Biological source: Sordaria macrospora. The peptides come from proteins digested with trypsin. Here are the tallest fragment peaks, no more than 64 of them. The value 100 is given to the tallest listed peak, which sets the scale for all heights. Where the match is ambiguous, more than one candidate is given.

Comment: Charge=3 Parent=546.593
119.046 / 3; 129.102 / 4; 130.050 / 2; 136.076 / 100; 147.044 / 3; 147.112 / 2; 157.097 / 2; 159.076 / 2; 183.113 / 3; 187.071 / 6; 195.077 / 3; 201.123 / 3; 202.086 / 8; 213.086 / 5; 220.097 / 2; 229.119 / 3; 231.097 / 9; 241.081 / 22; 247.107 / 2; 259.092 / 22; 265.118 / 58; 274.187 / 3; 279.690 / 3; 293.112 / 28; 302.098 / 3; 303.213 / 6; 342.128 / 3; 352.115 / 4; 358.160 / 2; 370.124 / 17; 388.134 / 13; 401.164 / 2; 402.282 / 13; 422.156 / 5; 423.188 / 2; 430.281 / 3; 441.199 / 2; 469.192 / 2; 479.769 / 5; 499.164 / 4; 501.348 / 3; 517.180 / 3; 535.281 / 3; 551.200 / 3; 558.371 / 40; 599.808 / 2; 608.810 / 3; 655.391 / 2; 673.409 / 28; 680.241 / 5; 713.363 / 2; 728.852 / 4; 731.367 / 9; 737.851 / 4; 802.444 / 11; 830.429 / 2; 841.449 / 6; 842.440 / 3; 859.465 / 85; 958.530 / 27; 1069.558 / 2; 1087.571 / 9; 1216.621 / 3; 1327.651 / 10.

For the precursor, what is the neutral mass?
1636.757 Da, from (m/z − 1.00728) × 3.

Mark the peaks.
129.102 [y1-H2O], 136.076 [Y immonium], 147.112 [y1], 157.097 [int(VG)], 159.076 [int(GE-CO)], 187.071 [int(GE)], 201.123 [int(EV-CO)], 229.119 [int(EV)], 231.097 [int(EE-CO)], 241.081 [int(EE-H2O)], 259.092 [int(EE)], 265.118 [a2], 279.690 [y5(2+)], 293.112 [b2], 302.098 [int(GED)], 303.213 [y2], 358.160 [int(EEV)], 370.124 [int(EEE-H2O)], 388.134 [int(EEE)], 401.164 [int(VGED)], 402.282 [y3], 422.156 [b3], 479.769 [y9(2+)], 501.348 [y4], 517.180 [int(EEEE)], 535.281 [y10-H2O(2+)], 551.200 [b4], 558.371 [y5], 599.808 [y11-H2O(2+)], 608.810 [y11(2+)], 655.391 [y6-H2O], 680.241 [b5], 728.852 [y13-H2O(2+)], 737.851 [y13(2+)], 802.444 [y7], 841.449 [y8-H2O], 842.440 [y8-NH3], 859.465 [y8], 958.530 [y9], 1069.558 [y10-H2O], 1087.571 [y10], 1216.621 [y11], 1327.651 [y12-H2O]

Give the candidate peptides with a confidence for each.
1) YEEEEVGEDGVVRK [almost certain, 99%]